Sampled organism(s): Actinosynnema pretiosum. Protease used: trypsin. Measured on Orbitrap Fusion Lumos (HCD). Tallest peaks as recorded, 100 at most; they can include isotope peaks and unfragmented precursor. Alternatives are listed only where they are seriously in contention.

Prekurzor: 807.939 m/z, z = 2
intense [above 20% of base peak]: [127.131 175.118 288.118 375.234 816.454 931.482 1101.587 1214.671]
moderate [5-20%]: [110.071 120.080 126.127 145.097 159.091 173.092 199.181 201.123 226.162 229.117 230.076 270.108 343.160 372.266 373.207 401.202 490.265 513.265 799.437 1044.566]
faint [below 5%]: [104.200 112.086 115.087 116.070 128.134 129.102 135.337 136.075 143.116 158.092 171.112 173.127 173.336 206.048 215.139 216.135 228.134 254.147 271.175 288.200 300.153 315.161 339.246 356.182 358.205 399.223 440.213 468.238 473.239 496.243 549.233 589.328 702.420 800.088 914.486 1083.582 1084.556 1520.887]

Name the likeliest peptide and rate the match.
TADLIGIDNLVDSLR - high, 99%

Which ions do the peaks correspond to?
175.118 -> y1, 288.200 -> y2, 375.234 -> y3, 490.265 -> y4, 589.328 -> y5, 816.454 -> y7, 931.482 -> y8, 1044.566 -> y9, 1101.587 -> y10, 1214.671 -> y11, 173.092 -> b2, 288.118 -> b3, 401.202 -> b4, 158.092 -> y1-NH3, 271.175 -> y2-NH3, 358.205 -> y3-NH3, 473.239 -> y4-NH3, 1083.582 -> y10-H2O, 1084.556 -> y10-NH3, 270.108 -> b3-H2O, 145.097 -> a2, 373.207 -> a4, 143.116 -> internal IG-CO, 171.112 -> internal IG, 173.127 -> internal SL-CO, 201.123 -> internal SL, 228.134 -> internal NL, 229.117 -> internal DL, 230.076 -> internal DN, 300.153 -> internal ADL, 343.160 -> internal IDN, 399.223 -> internal DLIG, 112.086 -> imm. R-NH3

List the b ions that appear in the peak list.
b2, b3 and b4.

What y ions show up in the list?
y1, y2, y3, y4, y5, y7, y8, y9, y10 and y11.